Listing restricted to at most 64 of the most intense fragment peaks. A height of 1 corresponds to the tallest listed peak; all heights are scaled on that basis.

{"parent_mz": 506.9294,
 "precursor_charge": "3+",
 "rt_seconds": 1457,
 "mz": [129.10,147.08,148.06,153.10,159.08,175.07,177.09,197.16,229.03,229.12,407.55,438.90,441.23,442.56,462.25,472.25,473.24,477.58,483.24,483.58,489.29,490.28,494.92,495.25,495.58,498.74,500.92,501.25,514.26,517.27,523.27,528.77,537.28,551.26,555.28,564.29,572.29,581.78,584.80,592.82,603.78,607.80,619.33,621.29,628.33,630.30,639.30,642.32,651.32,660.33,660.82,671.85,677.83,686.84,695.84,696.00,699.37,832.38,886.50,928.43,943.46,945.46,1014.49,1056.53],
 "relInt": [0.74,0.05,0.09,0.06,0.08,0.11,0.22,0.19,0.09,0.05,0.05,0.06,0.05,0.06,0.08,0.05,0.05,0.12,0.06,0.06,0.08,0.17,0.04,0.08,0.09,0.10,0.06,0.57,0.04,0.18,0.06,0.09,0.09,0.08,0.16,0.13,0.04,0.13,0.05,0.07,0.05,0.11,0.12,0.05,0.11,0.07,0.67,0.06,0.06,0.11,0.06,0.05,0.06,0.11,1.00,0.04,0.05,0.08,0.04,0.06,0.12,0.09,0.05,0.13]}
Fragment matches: y2 (177.09); y10^2 (517.27); y11^2 (581.78); y12^2 (639.30); y13^2 (695.84); b9 (1056.53); b9^2 (528.77); b10^2 (592.82); b11^2 (628.33); b12^2 (671.85); y2-H2O (159.08); y12-H2O^2 (630.30); y13-H2O^2 (686.84); b11-H2O^2 (619.33); p-H2O^3 (500.92); p-NH3^3 (501.25); internal SS-CO (147.08); internal SS (175.07); internal LD (229.12); internal DELR (514.26)
Interpretation: KLDELRDEGKASSA - high, 99%
Mods: none; Chemical formula: C62H107N19O25; Monoisotopic mass: 1517.7686 Da; Precursor error: -1.4 ppm; Cleavages seen: 8 of 13; Order not fixed by the main ion series: L5-G9, S13-A14

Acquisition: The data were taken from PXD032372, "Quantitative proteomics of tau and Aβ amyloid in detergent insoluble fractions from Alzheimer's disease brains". Source organism: Homo sapiens. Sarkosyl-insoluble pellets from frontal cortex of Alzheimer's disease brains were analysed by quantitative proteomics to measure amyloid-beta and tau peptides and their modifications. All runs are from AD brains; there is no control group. Digestion of the proteins employed Lys-N. Instrument: Orbitrap Eclipse (fragmentation by HCD).